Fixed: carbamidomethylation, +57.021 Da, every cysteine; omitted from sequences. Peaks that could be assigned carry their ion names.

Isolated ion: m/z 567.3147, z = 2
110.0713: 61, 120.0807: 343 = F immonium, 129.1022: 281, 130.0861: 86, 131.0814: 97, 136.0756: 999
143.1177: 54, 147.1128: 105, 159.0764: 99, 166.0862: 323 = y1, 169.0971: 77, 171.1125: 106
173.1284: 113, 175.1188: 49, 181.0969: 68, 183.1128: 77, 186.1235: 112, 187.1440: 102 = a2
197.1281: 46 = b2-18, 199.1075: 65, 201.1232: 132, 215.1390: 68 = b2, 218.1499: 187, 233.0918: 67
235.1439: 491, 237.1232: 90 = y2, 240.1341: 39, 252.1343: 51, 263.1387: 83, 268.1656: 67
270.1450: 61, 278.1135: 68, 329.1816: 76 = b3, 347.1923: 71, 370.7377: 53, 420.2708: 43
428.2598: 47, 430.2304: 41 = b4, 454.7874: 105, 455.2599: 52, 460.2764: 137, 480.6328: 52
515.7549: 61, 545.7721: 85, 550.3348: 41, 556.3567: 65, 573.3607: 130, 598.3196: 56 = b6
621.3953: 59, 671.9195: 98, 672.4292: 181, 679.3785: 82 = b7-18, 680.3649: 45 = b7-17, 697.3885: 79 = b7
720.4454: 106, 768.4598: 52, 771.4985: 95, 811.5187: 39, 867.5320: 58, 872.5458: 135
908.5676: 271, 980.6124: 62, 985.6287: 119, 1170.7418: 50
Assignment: LTNTPAVISAF
Reliability: near certain
Elemental formula: C52H84N12O16
Neutral mass: 1132.615 Da
Peptide ends: one end was not made by the enzyme
Order taken from the database: L1-T2, P5-A6, I8-S9

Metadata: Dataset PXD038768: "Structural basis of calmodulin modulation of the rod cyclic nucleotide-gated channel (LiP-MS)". Sample: Bos taurus. Experimental condition: material: rod outer segment membranes. Protein digestion was performed with trypsin. Fragmentation: HCD; instrument: Orbitrap Exploris 480.